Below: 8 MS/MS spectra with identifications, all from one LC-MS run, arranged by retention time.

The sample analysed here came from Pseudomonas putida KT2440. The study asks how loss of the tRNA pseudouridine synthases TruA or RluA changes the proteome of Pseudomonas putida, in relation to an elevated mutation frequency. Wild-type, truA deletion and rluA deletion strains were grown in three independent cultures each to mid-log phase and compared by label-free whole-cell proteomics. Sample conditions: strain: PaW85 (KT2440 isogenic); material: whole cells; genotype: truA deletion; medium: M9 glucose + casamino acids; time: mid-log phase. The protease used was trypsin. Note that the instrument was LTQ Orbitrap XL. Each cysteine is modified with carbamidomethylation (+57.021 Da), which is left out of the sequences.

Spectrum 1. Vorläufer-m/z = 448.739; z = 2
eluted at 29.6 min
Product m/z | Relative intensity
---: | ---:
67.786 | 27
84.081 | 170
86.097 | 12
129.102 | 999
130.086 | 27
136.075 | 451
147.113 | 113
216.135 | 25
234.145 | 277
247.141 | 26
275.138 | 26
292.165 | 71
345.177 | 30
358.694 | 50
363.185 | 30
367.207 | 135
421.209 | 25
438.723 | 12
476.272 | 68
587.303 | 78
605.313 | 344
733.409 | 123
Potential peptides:
1. YKEIESK: firm, 99%
Molecular formula: C40H65N9O14 | Cleavages seen: 6 of 6 | Protein: Lysine / arginine / ornithine ABC transporter-periplasmic binding protein (argT, Q88EH7)
Ions assigned:
84.08,Imm-K-NH3
86.10,Imm-L/I
129.10,y1-H2O
130.09,y1-NH3
136.08,Imm-Y
147.11,y1
216.14,y2-H2O
234.15,y2
275.14,b2-NH3
292.17,b2
345.18,y3-H2O
358.69,y6-NH3^2
363.19,y3
367.21,y6^2
421.21,b3
476.27,y4
587.30,y5-H2O
605.31,y5
733.41,y6

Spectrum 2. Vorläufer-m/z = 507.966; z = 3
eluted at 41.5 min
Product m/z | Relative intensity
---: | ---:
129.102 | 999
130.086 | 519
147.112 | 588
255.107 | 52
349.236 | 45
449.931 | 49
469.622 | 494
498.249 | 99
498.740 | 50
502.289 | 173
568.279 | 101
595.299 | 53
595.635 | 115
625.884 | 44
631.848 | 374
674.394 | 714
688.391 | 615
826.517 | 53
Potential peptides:
1. DRPAAGKEIRPAIK: good, 90%
Molecular formula: C66H116N22O19 | Cleavages seen: 7 of 13 | Protein: DNA-directed RNA polymerase subunit beta' (rpoC, Q88QP1)
Ions assigned:
129.10,y1-H2O
130.09,y1-NH3
147.11,y1
255.11,b2-NH3
349.24,y6^2
469.62,y13^3
502.29,parent-NH3^3
568.28,b6
625.88,y12^2
631.85,b12^2
688.39,b13^2
826.52,y7

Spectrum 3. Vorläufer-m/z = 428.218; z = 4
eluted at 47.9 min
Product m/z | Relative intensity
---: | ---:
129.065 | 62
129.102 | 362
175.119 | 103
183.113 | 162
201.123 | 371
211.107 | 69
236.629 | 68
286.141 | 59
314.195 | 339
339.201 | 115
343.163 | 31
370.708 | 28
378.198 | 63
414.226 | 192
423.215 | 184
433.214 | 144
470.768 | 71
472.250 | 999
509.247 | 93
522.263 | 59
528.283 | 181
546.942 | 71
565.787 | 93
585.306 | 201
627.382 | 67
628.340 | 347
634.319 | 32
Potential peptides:
1. AGQSVHLFDKGHGSGGR: firm, 99%
Molecular formula: C72H112N26O23 | Cleavages seen: 8 of 16 | Protein: Renalase (PP_0742, Q88PV6)
Ions assigned:
129.07,b2
175.12,y1
378.20,y8^2
423.22,y12^3
433.21,y5
509.25,y10^2
546.94,y16^3
565.79,y11^2
634.32,y12^2

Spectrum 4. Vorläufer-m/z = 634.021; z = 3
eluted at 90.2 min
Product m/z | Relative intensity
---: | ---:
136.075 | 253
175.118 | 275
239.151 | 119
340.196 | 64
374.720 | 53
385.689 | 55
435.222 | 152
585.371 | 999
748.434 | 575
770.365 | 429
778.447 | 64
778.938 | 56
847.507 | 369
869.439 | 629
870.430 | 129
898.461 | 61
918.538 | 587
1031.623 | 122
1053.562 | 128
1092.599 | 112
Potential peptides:
1. TDKPQAEVIAVYPNKVK: good, 90%
Molecular formula: C86H142N22O26 | Cleavages seen: 7 of 16 | Protein: Helicase HerA central domain-containing protein (PP_4448, Q88EL4)
Ions assigned:
136.08,Imm-Y
340.20,int PNK
374.72,y6^2
385.69,b7^2
435.22,b8^2
585.37,y5
748.43,y6
770.37,b7
778.45,y14^2
847.51,y7
869.44,b8
918.54,y8
1031.62,y9
1053.56,b10

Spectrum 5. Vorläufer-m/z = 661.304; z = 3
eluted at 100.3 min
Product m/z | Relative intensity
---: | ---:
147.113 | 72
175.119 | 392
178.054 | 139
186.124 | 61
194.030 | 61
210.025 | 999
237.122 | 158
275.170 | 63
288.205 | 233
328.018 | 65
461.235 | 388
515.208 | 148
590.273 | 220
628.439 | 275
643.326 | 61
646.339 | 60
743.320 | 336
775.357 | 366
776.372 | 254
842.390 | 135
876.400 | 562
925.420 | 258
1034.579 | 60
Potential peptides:
1. VNGDEVEVTYTNAEGEQK: firm, 99%
Molecular formula: C82H128N22O35 | Cleavages seen: 9 of 17 | Protein: Dihydrolipoyl dehydrogenase (lpdA, A0AAD0L7N8)
Ions assigned:
147.11,y1
186.12,a2
275.17,y2
461.24,y4
515.21,b5
590.27,y5
743.32,b7
775.36,y7
842.39,b8
876.40,y8
925.42,b9-H2O

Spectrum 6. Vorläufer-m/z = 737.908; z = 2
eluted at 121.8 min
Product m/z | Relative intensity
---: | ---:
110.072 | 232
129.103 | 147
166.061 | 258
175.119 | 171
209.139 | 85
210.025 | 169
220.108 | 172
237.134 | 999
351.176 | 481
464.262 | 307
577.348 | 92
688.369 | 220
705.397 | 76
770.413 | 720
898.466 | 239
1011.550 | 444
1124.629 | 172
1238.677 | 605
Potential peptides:
1. VHNILQPVLGNDR: firm, 99%
Molecular formula: C64H107N21O19 | Cleavages seen: 7 of 12 | Protein: Flagellar M-ring protein (fliF, Q88ET4)
Ions assigned:
110.07,Imm-H
175.12,y1
209.14,a2
237.13,b2
351.18,b3
464.26,b4
577.35,b5
688.37,y12^2
705.40,b6
770.41,y7
898.47,y8
1011.55,y9
1124.63,y10
1238.68,y11

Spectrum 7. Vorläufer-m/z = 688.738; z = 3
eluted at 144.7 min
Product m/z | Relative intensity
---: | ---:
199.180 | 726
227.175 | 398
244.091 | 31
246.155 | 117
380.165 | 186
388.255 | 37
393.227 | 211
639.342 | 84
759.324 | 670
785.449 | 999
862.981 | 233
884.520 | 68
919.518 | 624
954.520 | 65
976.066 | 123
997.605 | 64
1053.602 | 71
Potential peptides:
1. ILLNNEELKLVPGKDGALK: good, 90%
Molecular formula: C93H162N24O28 | Cleavages seen: 7 of 18 | Protein: Histidine lysine / arginine / ornithine ABC transporter-ATP binding subunit (hisP, Q88EI0)
Ions assigned:
199.18,a2
227.18,b2
244.09,int NE
388.26,y4
393.23,y8^2
785.45,y8
862.98,y16^2
884.52,y9
919.52,y17^2
976.07,y18^2
997.61,y10

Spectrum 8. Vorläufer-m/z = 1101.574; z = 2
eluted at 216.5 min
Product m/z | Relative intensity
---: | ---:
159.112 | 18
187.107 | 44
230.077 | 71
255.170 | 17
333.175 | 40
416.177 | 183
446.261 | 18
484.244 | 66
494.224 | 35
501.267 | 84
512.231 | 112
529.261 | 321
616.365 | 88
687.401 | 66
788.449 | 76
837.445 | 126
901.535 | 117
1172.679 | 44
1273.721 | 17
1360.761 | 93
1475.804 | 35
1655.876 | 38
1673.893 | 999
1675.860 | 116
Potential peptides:
1. SVDNLPTDSTASILTAGLLGEK: firm, 99%
Molecular formula: C94H160N24O36 | Cleavages seen: 12 of 21 | Protein: Phospholipid ABC transporter binding protein (mlaD, Q88P92)
Ions assigned:
159.11,a2
187.11,b2
230.08,int DN
333.18,y3
416.18,b4
446.26,y4
501.27,a5
512.23,b5-NH3
529.26,b5
616.37,y6
687.40,y7
788.45,y8
837.45,y17^2
901.54,y9
1172.68,y12
1360.76,y14
1475.80,y15
1655.88,y17-H2O
1673.89,y17